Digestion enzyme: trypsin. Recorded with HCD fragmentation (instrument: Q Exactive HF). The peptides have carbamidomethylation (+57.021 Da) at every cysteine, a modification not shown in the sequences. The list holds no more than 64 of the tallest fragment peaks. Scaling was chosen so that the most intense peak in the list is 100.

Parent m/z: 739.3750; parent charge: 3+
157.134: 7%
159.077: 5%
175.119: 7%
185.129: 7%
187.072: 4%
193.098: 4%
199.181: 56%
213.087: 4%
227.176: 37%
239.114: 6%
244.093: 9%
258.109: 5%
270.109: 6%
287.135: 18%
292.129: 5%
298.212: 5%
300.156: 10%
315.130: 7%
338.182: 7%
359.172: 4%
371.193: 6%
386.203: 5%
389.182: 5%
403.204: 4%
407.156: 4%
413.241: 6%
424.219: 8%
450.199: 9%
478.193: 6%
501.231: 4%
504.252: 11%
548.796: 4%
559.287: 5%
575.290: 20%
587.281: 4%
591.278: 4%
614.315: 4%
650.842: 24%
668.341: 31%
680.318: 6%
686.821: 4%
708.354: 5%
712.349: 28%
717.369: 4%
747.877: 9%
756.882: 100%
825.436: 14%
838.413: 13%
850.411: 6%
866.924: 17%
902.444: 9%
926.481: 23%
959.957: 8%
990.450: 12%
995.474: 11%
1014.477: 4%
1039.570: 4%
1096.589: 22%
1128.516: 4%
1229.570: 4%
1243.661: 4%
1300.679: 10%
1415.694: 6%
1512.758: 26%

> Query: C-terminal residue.
The residue is arginine (R).

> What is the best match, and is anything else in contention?
LLADAGYPDGFGLTLHATNNR
Est. probability: 99%
Competing matches: none

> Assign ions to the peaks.
157.134 (internal-LA-CO), 159.077 (internal-AD-CO), 175.119 (y1), 185.129 (internal-LA), 187.072 (internal-AD), 199.181 (a2), 213.087 (internal-PD), 227.176 (b2), 244.093 (internal-DAG), 258.109 (internal-ADA), 270.109 (internal-PDG), 287.135 (internal-ATN), 292.129 (internal-AGY), 298.212 (b3), 300.156 (internal-LAD), 315.130 (internal-ADAG), 371.193 (internal-LADA), 389.182 (internal-AGYP), 403.204 (y3), 407.156 (internal-DAGY), 413.241 (b4), 504.252 (y4), 548.796 (y10²⁺), 575.290 (y5), 587.281 (internal-PDGFGL), 650.842 (y12²⁺), 708.354 (y13²⁺), 712.349 (y6), 747.877 (y14-H2O²⁺), 756.882 (y14²⁺), 825.436 (y7), 838.413 (y15²⁺), 866.924 (y16²⁺), 902.444 (y17²⁺), 926.481 (y8), 959.957 (y18²⁺), 995.474 (y19²⁺), 1039.570 (y9), 1096.589 (y10), 1243.661 (y11), 1300.679 (y12), 1415.694 (y13), 1512.758 (y14)

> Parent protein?
ABC transporter substrate-binding protein (H16_A2642, Q0K8E7), residues 372 to 392.

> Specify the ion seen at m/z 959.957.
The peak at m/z 959.957 is y18²⁺: the last 18 residues (DAGYPDGFGLTLHATNNR), charge 2+.

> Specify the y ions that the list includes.
y1, y3, y4, y5, y6, y7, y8, y9, y10, y11, y12, y13, y14, y15, y16, y17, y18 and y19.

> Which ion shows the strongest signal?
Identity of m/z 756.882: y14²⁺ - the last 14 residues (PDGFGLTLHATNNR), charge 2+.